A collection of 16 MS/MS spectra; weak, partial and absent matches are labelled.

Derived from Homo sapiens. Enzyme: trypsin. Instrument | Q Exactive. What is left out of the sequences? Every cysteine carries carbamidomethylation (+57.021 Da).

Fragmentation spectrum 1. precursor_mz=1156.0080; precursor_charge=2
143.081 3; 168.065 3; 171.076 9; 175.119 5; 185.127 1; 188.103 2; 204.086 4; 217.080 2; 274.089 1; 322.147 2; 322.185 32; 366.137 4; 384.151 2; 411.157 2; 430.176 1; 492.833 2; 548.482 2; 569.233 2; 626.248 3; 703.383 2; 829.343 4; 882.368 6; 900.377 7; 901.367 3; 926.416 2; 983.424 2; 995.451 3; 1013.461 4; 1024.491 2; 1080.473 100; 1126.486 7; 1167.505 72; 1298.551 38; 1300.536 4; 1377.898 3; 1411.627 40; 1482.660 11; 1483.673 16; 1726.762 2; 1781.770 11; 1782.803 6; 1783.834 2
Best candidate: TGAGDQGGGQALMSPGSCLEDFR
Confidence in the match: 90%
Peaks accounted for: 175.119 (y1); 322.185 (y2); 983.424 (y8); 1080.473 (y9); 1167.505 (y10); 1298.551 (y11); 1411.627 (y12); 1482.660 (y13); 1781.770 (y17); 829.343 (b10); 900.377 (b11); 1013.461 (b12); 384.151 (b5-H2O); 569.233 (b7-H2O); 626.248 (b8-H2O); 882.368 (b11-H2O); 995.451 (b12-H2O); 1126.486 (b13-H2O); 185.127 (int AL); 1483.673 (y13 iso1)

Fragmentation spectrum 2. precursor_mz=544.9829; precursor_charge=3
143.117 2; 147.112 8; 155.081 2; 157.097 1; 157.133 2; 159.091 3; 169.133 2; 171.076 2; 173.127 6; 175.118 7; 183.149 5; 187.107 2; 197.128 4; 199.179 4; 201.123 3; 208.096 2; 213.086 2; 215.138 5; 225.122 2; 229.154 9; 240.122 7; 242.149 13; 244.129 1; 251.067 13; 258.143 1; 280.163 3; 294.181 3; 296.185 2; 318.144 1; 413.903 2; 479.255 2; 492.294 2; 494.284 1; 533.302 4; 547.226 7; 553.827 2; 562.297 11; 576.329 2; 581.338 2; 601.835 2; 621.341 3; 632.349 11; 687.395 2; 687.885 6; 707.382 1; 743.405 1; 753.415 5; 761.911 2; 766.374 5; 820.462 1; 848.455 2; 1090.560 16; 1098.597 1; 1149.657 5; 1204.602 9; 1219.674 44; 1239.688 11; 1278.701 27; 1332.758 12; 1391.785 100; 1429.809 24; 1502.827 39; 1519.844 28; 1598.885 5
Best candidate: LQLELSK(+14.02)VREEFK
Confidence in the match: 55%
Competing matches: LQLELSKVREE(+14.02)FK - 10%; LQLELSKVRE(+14.02)EFK - 10%; LQLELSKVR(+14.02)EEFK - 5%; another sequence or form - 20%
Positional isomers that this scan does not fully resolve.
Peaks accounted for for the leading candidate: 147.112 (y1); 294.181 (y2); 1149.657 (y9); 1278.701 (y10); 1391.785 (y11); 1519.844 (y12); 242.149 (b2); 687.395 (y11-H2O 2+); 687.885 (y11-NH3 2+); 1502.827 (y12-NH3); 225.122 (b2-NH3); 173.127 (int LS-CO); 201.123 (int LS)

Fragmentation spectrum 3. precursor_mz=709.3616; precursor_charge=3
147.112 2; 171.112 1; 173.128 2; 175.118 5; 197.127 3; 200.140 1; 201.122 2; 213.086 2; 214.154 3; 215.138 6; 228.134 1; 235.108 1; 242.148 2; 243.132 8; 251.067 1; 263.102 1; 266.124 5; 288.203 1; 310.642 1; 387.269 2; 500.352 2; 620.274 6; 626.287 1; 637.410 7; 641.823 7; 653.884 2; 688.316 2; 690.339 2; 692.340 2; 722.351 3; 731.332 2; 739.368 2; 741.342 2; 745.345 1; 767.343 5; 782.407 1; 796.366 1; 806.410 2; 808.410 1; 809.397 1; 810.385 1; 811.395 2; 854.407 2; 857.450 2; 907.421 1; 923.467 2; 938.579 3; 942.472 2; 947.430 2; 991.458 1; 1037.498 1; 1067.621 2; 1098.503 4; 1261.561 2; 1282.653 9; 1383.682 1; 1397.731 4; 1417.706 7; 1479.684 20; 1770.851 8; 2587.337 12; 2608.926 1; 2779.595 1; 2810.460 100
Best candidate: no confident match

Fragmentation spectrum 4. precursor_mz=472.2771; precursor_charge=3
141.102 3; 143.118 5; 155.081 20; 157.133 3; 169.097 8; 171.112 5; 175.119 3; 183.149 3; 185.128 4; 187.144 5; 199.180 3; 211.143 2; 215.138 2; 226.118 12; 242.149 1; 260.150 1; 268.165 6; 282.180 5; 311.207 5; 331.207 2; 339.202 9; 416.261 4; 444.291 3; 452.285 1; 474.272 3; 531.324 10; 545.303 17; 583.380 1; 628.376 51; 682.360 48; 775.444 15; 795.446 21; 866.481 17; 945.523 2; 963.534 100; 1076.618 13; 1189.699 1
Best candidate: (+26.02)-AGALLPAIHEQLR
Confidence in the match: 85%
Competing matches: another sequence or form - 15%
Peaks accounted for: 175.119 (y1); 416.261 (y3); 545.303 (y4); 682.360 (y5); 795.446 (y6); 866.481 (y7); 963.534 (y8); 1076.618 (y9); 1189.699 (y10); 155.081 (b2); 226.118 (b3); 339.202 (b4); 452.285 (b5); 945.523 (y8-H2O); 531.324 (b6-H2O); 311.207 (a4); 141.102 (int PA-CO); 157.133 (int AL-CO); 169.097 (int PA); 183.149 (int LP-CO); 185.128 (int AL); 211.143 (int LP); 242.149 (int QL); 282.180 (int LPA)

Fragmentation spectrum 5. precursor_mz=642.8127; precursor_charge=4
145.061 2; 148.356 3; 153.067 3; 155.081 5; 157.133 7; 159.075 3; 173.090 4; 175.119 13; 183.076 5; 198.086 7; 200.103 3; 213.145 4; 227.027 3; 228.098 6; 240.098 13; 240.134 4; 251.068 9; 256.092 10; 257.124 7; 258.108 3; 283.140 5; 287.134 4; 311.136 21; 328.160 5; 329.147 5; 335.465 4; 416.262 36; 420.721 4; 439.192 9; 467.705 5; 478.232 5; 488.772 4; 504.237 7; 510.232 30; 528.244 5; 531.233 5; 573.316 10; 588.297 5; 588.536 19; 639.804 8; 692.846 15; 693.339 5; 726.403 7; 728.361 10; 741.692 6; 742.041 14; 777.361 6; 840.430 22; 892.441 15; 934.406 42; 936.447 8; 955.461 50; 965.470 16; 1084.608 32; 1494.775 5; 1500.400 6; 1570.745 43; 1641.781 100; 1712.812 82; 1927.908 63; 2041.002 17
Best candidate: EAQQALGSAAADATEAKN(+0.98)KAHEAER
Confidence in the match: 98%
Peaks accounted for: 175.119 (y1); 504.237 (y4); 840.430 (y7); 420.721 (y7 2+); 955.461 (y8); 478.232 (y8 2+); 692.846 (y12 2+); 728.361 (y13 2+); 1570.745 (y14); 1641.781 (y15); 1712.812 (y16); 892.441 (y17 2+); 2041.002 (y20); 329.147 (b3); 528.244 (b5); 1927.908 (b20); 287.134 (y2-NH3); 777.361 (y14-NH3 2+); 183.076 (b2-H2O); 311.136 (b3-H2O); 439.192 (b4-H2O); 510.232 (b5-H2O); 173.090 (a2); 145.061 (int GS); 159.075 (int SA); 200.103 (int AQ); 257.124 (int QQ); 258.108 (int AAD); 328.160 (int AQQ)

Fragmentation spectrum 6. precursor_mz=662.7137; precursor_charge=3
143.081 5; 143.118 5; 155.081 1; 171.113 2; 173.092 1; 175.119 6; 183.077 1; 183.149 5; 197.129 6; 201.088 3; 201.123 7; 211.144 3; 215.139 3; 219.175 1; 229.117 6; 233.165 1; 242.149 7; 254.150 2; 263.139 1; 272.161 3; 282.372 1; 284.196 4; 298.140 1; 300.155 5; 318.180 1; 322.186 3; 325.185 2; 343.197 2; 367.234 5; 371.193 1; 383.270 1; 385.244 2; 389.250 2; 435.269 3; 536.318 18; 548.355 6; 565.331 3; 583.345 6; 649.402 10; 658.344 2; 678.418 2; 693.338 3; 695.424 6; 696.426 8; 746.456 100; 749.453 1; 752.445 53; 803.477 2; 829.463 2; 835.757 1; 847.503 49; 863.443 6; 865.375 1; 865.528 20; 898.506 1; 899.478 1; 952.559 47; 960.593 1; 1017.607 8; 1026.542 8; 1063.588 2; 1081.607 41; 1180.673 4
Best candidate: EAVLK(+42.01)LSDAGITPLFLTR
Confidence in the match: 90%
Peaks accounted for: 175.119 (y1); 389.250 (y3); 536.318 (y4); 649.402 (y5); 746.456 (y6); 847.503 (y7); 960.593 (y8); 1017.607 (y9); 201.088 (b2); 300.155 (b3); 583.345 (b5); 696.426 (b6); 1026.542 (b10); 183.077 (b2-H2O); 565.331 (b5-H2O); 678.418 (b6-H2O); 173.092 (a2); 272.161 (a3); 171.113 (int AV); 183.149 (int PL-CO); 197.129 (int IT-H2O); 201.123 (int LS); 211.144 (int PL); 215.139 (int IT); 242.149 (int AGI); 284.196 (int LK(+42.01)); 343.197 (int AGIT); 143.118 (imm(K(ac)))

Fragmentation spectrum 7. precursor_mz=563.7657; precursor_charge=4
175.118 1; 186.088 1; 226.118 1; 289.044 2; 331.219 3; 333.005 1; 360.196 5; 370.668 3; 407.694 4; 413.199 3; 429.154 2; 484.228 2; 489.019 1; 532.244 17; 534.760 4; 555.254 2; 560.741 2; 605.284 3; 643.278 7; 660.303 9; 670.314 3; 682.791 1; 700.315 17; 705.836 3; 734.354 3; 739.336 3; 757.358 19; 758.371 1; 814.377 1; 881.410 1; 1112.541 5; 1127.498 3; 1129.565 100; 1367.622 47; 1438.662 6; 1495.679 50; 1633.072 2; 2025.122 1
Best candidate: GTP(+15.99)GTRGPRGDP(+15.99)GEAGPQGDQGR
Confidence in the match: 35%
Competing matches: another sequence or form - 65%
Peaks accounted for: 175.118 (y1); 360.196 (y3); 532.244 (y5); 660.303 (y6); 757.358 (y7); 814.377 (y8); 407.694 (y8 2+); 534.760 (b11 2+); 1367.622 (b14); 1438.662 (b15); 1495.679 (b16); 643.278 (y6-NH3); 370.668 (y7-NH3 2+); 186.088 (int QG); 226.118 (int PQ)

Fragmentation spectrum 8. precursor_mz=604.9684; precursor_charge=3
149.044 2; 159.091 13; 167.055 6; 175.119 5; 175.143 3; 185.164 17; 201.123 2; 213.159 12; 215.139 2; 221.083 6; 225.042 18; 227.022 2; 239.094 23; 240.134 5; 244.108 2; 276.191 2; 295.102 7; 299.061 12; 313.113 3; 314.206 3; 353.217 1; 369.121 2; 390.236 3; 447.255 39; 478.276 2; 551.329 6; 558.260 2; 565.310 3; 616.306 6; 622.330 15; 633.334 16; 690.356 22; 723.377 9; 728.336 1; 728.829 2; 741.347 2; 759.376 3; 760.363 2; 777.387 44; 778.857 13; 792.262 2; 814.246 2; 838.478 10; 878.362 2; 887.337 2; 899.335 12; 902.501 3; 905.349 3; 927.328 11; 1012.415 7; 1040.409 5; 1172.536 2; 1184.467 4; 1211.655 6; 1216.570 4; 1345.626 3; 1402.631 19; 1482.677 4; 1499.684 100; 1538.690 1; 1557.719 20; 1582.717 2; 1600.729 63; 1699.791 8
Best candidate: unidentified

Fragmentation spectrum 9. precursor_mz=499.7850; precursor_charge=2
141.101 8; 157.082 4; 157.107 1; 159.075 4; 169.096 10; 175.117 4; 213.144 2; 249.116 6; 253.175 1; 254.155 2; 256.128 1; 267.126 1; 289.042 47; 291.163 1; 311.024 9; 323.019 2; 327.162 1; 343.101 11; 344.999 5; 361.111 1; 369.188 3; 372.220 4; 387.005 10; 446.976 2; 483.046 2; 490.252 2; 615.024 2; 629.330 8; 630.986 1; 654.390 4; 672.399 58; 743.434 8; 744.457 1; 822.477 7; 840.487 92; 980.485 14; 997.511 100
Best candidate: SAPAPKK(+27.99)GSK
Confidence in the match: 20%
Competing matches: SAPAPK(+27.99)KGSK - 15%; another sequence or form - 65%
Positional isomers that this scan does not fully resolve.
Peaks accounted for for the leading candidate: 291.163 (y3); 672.399 (y6); 743.434 (y7); 372.220 (y7 2+); 840.487 (y8); 159.075 (b2); 256.128 (b3); 327.162 (b4); 654.390 (y6-H2O); 822.477 (y8-H2O); 141.101 (int AP-CO); 169.096 (int AP)

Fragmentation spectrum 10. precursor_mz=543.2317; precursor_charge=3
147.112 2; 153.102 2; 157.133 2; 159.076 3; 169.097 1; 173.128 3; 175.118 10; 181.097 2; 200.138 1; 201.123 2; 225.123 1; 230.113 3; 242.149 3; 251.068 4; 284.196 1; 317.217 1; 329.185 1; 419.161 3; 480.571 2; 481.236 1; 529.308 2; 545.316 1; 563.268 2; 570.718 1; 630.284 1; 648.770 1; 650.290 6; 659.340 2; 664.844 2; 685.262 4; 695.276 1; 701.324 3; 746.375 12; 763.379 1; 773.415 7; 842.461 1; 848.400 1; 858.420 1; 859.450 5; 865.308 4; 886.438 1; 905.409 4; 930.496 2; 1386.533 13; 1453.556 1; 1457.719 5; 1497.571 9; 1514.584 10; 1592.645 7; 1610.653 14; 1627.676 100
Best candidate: LQNNENNISCVER with a calcium ion in place of two protons (+37.947 Da); the site is not settled
Confidence in the match: 90%
Peaks accounted for: 175.118 (y1); 650.290 (y5); 763.379 (y6); 1386.533 (y11); 1514.584 (y12); 242.149 (b2); 865.308 (b7); 1453.556 (b12); 570.718 (y9-H2O 2+); 685.262 (y11-NH3 2+); 1497.571 (y12-NH3); 225.123 (b2-NH3); 1627.676 (precursor)

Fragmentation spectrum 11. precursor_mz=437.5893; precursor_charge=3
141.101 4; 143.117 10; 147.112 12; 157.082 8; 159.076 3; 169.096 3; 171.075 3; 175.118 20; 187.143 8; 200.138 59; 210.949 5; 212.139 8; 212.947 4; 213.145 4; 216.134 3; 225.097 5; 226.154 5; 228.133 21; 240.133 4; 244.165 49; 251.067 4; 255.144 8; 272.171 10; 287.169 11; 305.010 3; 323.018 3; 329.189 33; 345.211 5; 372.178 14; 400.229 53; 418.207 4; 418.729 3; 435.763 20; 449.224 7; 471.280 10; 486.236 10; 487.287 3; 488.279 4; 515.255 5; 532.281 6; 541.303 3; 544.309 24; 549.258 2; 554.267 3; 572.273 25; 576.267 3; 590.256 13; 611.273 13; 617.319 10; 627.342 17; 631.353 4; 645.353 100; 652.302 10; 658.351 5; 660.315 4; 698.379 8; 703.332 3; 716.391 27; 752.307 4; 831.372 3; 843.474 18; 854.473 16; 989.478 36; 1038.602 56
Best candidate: GSKPAPK(+14.02)VSAAQR
Confidence in the match: 90%
Peaks accounted for: 175.118 (y1); 532.281 (y5); 631.353 (y6); 435.763 (y8 2+); 471.280 (y9 2+); 1038.602 (y10); 515.255 (y5-NH3); 255.144 (b3-H2O)

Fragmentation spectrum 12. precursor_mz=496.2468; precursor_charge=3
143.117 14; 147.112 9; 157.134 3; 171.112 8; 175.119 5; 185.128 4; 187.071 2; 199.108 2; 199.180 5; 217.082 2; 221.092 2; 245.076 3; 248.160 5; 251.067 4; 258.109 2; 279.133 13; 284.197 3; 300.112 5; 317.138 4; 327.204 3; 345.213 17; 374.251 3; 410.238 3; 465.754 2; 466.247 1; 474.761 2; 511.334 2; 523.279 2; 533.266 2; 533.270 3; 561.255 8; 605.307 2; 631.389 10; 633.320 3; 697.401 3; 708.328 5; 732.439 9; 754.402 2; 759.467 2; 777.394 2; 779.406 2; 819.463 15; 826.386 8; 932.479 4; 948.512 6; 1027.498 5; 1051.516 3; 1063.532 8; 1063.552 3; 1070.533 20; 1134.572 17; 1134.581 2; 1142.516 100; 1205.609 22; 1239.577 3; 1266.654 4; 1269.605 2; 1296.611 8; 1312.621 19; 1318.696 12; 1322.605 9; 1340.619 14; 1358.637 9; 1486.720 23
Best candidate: CRPFFYRDPTK
Confidence in the match: 99%
Peaks accounted for: 147.112 (y1); 248.160 (y2); 345.213 (y3); 779.406 (y6); 317.138 (b2); 561.255 (b4); 708.328 (b5); 1027.498 (b7); 1142.516 (b8); 1239.577 (b9); 1340.619 (b10); 327.204 (y3-H2O); 300.112 (b2-NH3); 1322.605 (b10-H2O); 533.266 (a4); 1312.621 (a10); 1486.720 (precursor); 826.386 (int PFFYRD)

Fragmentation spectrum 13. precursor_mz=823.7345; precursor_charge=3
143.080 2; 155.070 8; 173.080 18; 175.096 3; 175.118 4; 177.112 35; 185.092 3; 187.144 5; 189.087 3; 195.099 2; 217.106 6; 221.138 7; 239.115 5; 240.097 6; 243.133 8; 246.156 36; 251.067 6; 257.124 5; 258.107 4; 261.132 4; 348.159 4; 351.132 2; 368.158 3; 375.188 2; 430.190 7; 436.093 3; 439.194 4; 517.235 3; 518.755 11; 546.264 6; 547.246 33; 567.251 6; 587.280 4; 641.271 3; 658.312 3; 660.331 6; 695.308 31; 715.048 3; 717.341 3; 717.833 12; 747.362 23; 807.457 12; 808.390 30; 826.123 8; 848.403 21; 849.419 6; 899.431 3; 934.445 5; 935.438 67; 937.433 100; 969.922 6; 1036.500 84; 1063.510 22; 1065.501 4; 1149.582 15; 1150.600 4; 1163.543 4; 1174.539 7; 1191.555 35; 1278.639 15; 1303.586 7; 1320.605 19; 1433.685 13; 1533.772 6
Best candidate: HETAQQLEVLEQQSTSLGQ(+0.98)DAR
Confidence in the match: 95%
Peaks accounted for: 175.118 (y1); 246.156 (y2); 547.246 (y5); 660.331 (y6); 747.362 (y7); 848.403 (y8); 935.438 (y9); 1063.510 (y10); 1191.555 (y11); 1320.605 (y12); 1433.685 (y13); 717.341 (y13 2+); 368.158 (b3); 439.194 (b4); 567.251 (b5); 695.308 (b6); 348.159 (b6 2+); 808.390 (b7); 937.433 (b8); 1036.500 (b9); 518.755 (b9 2+); 1149.582 (b10); 1278.639 (b11); 1174.539 (y11-NH3); 587.280 (y11-H2O 2+); 1303.586 (y12-NH3); 239.115 (a2); 189.087 (int ST); 240.097 (int EQ-H2O); 243.133 (int LE); 257.124 (int QQ); 258.107 (int EQ); 430.190 (int ETAQ)

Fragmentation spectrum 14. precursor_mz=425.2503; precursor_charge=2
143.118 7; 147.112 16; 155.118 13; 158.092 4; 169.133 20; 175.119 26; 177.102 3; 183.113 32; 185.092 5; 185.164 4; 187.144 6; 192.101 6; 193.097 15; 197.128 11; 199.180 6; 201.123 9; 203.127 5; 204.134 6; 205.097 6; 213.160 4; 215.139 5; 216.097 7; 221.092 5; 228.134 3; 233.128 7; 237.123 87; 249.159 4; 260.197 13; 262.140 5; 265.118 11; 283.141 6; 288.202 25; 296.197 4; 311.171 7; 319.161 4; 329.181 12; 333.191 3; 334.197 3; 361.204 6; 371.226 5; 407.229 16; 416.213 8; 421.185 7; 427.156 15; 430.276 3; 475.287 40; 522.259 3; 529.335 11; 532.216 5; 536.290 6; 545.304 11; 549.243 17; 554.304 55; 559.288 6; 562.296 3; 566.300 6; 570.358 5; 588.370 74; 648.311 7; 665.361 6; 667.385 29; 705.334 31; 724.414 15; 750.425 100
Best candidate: (+26.02)-VGLEHLR
Confidence in the match: 60%
Competing matches: another sequence or form - 40%
Peaks accounted for: 175.119 (y1); 288.202 (y2); 554.304 (y4); 667.385 (y5); 334.197 (y5 2+); 724.414 (y6); 183.113 (b2); 296.197 (b3); 562.296 (b5); 158.092 (y1-NH3); 536.290 (y4-H2O); 407.229 (b4-H2O); 155.118 (a2)

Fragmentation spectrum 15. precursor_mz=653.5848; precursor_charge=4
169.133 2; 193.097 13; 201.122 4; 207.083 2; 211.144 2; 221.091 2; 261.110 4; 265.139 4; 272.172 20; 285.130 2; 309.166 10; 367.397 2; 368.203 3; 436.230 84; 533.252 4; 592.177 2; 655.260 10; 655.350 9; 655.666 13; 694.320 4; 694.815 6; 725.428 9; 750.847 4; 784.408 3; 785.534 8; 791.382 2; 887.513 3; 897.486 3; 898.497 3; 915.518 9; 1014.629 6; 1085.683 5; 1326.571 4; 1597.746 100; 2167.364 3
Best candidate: FFLHGVTLVPIEEFSPEFVEPR plus a sodium ion in place of a proton (+21.982 Da), site not determined
Confidence in the match: 40%
Competing matches: another sequence or form - 60%
Peaks accounted for: 272.172 (y2); 694.320 (y11 2+); 750.847 (y12 2+); 1597.746 (y13); 915.518 (b8); 784.408 (b7-H2O); 897.486 (b8-H2O); 887.513 (a8); 694.815 (y11 2+ iso1); 898.497 (b8-H2O iso1)

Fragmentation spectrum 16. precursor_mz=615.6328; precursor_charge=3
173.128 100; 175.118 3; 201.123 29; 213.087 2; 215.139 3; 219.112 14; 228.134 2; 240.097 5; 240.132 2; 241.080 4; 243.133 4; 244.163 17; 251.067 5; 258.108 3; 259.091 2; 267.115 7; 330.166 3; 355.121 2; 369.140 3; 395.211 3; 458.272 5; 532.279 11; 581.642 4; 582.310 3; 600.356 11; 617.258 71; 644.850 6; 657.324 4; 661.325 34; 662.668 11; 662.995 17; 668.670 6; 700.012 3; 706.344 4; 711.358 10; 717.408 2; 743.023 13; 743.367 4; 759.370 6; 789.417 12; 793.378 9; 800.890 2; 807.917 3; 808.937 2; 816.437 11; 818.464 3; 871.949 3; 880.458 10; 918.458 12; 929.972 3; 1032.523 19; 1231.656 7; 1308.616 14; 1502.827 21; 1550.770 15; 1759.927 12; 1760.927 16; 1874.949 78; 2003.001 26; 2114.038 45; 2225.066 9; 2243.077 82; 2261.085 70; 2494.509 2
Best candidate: no reliable match